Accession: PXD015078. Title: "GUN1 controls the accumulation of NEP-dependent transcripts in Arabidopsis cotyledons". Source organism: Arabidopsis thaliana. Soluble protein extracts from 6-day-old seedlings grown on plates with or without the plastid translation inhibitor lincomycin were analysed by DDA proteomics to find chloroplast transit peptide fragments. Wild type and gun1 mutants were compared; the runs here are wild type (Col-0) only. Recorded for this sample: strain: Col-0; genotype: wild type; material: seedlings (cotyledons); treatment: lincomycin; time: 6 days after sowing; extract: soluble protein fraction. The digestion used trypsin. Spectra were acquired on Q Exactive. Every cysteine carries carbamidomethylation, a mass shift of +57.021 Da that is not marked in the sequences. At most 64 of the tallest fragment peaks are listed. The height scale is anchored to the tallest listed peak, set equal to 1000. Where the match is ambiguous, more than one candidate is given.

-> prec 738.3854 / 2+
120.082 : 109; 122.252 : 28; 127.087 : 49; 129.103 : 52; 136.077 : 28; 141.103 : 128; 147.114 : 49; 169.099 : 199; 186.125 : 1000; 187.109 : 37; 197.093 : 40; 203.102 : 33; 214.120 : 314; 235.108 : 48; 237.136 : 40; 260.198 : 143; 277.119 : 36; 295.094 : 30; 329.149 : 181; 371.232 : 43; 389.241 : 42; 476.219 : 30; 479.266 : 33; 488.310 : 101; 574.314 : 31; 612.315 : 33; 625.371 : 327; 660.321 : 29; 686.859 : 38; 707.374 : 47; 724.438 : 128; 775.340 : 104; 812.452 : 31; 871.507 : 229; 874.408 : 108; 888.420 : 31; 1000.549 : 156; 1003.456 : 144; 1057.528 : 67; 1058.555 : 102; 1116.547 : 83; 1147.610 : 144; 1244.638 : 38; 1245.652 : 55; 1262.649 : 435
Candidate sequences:
  NVDFEFVHVELK, probability 0.99
Chemical formula: C69H102N16O20 | Precursor mass error: +7.2 ppm | Intensity explained: 73% | Bond coverage: 10 of 11 | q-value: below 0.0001 | Source protein: Glutathione S-transferase F6 (GSTF6, P42760) | Location: 26-37 | Protein's organism: Arabidopsis thaliana
What each peak is:
  186.125 a2
  1262.649 y10
  625.371 y5
  214.120 b2
  871.507 y7
  329.149 b3
  1000.549 y8
  1147.610 y9
  260.198 y2
  724.438 y6
  120.082 imm F
  488.310 y4
  1245.652 y10-H2O 13C
  129.103 y1-H2O
  147.114 y1
  371.232 y3-H2O
  389.241 y3
  197.093 b2-NH3
  237.136 int VH
  1244.638 y10-H2O
  277.119 int FE
  479.266 int HVEL
  574.314 y9++
  476.219 b4